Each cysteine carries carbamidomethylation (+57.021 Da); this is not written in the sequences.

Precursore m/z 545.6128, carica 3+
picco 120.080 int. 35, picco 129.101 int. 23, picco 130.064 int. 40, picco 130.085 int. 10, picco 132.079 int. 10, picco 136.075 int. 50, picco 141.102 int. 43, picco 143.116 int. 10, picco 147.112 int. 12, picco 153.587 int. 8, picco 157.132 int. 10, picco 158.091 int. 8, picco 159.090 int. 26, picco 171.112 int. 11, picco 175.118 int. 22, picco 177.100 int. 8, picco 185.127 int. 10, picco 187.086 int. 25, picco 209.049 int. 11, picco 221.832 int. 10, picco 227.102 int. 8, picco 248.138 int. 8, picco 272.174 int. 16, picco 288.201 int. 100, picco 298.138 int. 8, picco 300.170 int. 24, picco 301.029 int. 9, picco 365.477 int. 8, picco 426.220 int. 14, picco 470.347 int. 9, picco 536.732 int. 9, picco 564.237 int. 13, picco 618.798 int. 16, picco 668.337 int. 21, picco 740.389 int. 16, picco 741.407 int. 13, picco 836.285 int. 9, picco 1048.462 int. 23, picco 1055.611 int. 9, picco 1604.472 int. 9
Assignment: LWVAAQDYREDLR (strong, 90%)
Chemical formula: C73H111N21O22
Calculated monoisotopic mass: 1633.8213 Da
Matched intensity: 46%
Source protein: Isoleucine--tRNA ligase (ileS, A0A0K2G8W7)
Protein positions: 641-653
Precursor neutral mass: 1633.817 Da
Order not fixed by the main ion series: L1-W2, A4-D7, Y8-D11
Fragment ions: 136.075 (Imm-Y), 143.116 (internal-VA-28), 158.091 (y1-17), 159.090 (Imm-W), 171.112 (internal-VA), 175.118 (y1), 272.174 (a2), 288.201 (y2), 300.170 (b2), 426.220 (y6^2+), 564.237 (internal-DYRE), 618.798 (y10^2+), 668.337 (y11^2+)

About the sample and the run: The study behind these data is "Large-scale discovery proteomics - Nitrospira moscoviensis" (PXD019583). Source organism: Nitrospira moscoviensis. Experimental condition: run type: fraction series; strain: M-1; genome: NZ_CP011801.1; material: cells; medium: NOB mineral salts medium with nitrite; setting: membrane bioreactor, steady state; extract: soluble protein fraction, high pH reversed-phase fractionated; fraction: high pH fraction 5. Protease used: trypsin. Acquired on Q Exactive.